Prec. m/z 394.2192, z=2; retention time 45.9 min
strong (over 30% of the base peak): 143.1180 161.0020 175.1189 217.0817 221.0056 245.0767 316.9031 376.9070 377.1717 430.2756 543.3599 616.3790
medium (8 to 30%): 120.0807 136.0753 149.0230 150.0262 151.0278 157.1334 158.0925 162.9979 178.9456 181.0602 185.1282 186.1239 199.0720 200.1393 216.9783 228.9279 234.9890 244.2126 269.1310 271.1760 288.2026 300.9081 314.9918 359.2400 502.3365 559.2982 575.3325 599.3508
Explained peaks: 175.1189 (y1 +R), 288.2026 (y2 +L), 359.2400 (y3 +A), 430.2756 (y4 +A), 543.3599 (y5 +L), 245.0767 (b2 +DE), 158.0925 (y1-NH3), 271.1760 (y2-NH3), 217.0817 (a2)
Best match: DELAALR (0.95)
PTMs: none | Intensity explained: 32% | Bond coverage: 5 of 6 | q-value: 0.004

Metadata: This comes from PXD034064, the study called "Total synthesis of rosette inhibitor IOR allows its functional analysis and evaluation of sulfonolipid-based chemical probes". Digestion of the proteins employed trypsin.